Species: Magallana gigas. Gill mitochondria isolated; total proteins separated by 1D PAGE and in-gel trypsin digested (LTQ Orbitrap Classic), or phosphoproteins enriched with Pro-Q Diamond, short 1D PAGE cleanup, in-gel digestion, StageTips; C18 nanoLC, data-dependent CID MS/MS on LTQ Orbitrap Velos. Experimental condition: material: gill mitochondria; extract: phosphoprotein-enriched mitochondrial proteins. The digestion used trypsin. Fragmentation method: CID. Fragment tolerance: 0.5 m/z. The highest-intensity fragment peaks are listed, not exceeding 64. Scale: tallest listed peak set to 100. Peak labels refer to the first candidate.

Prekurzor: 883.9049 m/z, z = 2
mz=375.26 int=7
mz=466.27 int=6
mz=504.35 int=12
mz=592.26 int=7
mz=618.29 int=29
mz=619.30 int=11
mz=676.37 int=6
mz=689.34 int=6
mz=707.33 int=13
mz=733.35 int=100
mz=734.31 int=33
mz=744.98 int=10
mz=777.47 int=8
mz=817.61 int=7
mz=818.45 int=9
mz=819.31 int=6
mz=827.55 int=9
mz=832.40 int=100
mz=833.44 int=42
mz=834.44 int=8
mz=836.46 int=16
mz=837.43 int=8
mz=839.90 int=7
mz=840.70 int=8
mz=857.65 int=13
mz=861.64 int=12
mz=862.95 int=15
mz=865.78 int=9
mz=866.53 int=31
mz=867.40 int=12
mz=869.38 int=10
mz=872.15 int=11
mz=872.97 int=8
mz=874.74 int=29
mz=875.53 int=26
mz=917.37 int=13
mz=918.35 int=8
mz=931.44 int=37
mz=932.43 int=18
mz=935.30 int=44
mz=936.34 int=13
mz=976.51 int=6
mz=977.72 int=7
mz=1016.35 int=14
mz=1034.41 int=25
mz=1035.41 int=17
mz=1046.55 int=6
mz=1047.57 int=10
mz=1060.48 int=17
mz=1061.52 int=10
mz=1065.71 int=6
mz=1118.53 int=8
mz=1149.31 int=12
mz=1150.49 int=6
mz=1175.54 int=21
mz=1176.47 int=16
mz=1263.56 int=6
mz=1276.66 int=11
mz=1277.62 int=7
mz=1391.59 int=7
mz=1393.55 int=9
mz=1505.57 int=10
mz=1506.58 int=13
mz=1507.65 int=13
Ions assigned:
375.26	y3 +ISR
504.35	y4 +E
618.29	y5 +N
733.35	y6 +D
832.40	y7 +V
931.44	y8 +V
466.27	y8 2+
1060.48	y9 +E
1175.54	y10 +D
1276.66	y11 +T
1391.59	y12 +D
1506.58	y13 +D
827.55	y14 2+ +F
592.26	b5
707.33	b6 +D
935.30	b8 +EV
1034.41	b9 +V
1263.56	b11 +DN
1505.57	b13 +EI
744.98	y13-H2O 2+
689.34	b6-H2O
917.37	b8-H2O
1016.35	b9-H2O
874.74	precursor-H2O 2+
619.30	y5 M+1
734.31	y6 M+1
833.44	y7 M+1
918.35	b8-H2O M+1
932.43	y8 M+1
936.34	b8 M+1
1035.41	b9 M+1
1061.52	y9 M+1
1176.47	y10 M+1
1277.62	y11 M+1
1507.65	y13 M+1
Peptide call: LFDDTDEVVDNEISR (prob. 0.99)
Modifications: none; Share of listed intensity explained: 71%; Bond coverage: 13 of 14; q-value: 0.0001; Neutral mass: 1765.795 Da; Stretches of unproven order: S14-R15